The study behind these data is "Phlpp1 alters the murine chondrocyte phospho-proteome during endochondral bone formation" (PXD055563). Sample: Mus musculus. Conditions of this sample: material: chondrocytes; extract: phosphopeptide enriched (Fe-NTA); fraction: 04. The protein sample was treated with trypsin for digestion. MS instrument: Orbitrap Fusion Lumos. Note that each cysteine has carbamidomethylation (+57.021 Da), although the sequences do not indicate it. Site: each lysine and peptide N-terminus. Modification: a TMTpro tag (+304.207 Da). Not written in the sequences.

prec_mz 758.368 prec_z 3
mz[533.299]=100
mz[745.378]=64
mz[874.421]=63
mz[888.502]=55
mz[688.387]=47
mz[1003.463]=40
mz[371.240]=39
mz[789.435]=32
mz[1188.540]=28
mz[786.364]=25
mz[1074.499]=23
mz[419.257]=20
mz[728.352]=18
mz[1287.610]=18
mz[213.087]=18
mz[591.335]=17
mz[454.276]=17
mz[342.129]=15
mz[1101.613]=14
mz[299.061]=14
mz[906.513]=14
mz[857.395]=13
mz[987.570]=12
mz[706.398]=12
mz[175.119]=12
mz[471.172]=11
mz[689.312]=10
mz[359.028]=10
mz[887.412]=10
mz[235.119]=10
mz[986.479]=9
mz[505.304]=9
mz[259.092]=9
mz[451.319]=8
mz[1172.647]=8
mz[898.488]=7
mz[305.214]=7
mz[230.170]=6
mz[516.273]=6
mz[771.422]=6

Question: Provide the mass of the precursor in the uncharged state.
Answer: 2272.082 Da, i.e. (m/z − 1.00728) × 3.

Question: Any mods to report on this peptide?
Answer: Yes, modified as follows: phosphorylation on T14.

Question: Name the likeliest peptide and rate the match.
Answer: NNPDEEANVVTPHT(+79.97)PVR
Estimated confidence: 0.99

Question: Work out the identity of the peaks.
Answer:
| m/z | ion |
|---|---|
| 175.12 | y1 |
| 213.09 | int(PD) |
| 235.12 | int(PH) |
| 259.09 | int(EE) |
| 305.21 | cleaved tag |
| 342.13 | int(PDE) |
| 371.24 | y3 |
| 419.26 | b1 |
| 454.28 | y4-H3PO4 |
| 471.17 | int(PDEE) |
| 505.30 | a2 |
| 516.27 | b2-NH3 |
| 533.30 | b2 |
| 591.34 | y5-H3PO4 |
| 688.39 | y6-H3PO4 |
| 689.31 | y5 |
| 728.35 | b4-NH3 |
| 745.38 | b4 |
| 786.36 | y6 |
| 789.44 | y7-H3PO4 |
| 857.40 | b5-NH3 |
| 874.42 | b5 |
| 887.41 | y7 |
| 888.50 | y8-H3PO4 |
| 986.48 | y8 |
| 987.57 | y9-H3PO4 |
| 1003.46 | b6 |
| 1074.50 | b7 |
| 1101.61 | y10-H3PO4 |
| 1172.65 | y11-H3PO4 |
| 1188.54 | b8 |
| 1287.61 | b9 |

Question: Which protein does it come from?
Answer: Retinoblastoma-associated protein (Rb1, P13405), residues 354 to 370.

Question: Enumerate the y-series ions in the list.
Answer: y1, y3, y5, y6, y7 and y8.

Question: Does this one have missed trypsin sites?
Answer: It has none.

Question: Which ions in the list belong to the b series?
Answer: b1, b2, b4, b5, b6, b7, b8 and b9.